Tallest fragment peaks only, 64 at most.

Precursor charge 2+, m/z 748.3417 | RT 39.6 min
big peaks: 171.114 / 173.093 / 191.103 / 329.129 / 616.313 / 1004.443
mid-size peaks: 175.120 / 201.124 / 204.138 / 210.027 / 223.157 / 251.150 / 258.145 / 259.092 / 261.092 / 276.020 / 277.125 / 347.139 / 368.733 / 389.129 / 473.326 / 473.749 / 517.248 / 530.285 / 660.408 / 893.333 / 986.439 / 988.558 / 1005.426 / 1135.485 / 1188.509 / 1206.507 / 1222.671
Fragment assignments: y2 = 191.103, b3 = 347.139, b5 = 517.248, b6 = 616.313, b10 = 1004.443, b11 = 1135.485, b12 = 1206.507, y2-H2O = 173.093, b3-H2O = 329.129, b10-H2O = 986.439, b12-H2O = 1188.509, LG internal = 171.114, VT internal = 201.124, GVT internal = 258.145, TDDG internal = 389.129
Plausible peptides:
1. VSC(+57.02)LGVTDDGMAVAT: 99%
Order taken from the database: V1-C3, L4-G5, T7-G10, A14-T15

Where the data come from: The specimen is from Homo sapiens. Sample conditions: strain: HEK293T; material: cells; genotype: overexpression of GFP-USF2; treatment: GFP-Trap pull-down (bait GFP-USF2); extract: GFP-Trap eluate. Digest: trypsin. Instrument and fragmentation method: Orbitrap Exploris 240, HCD.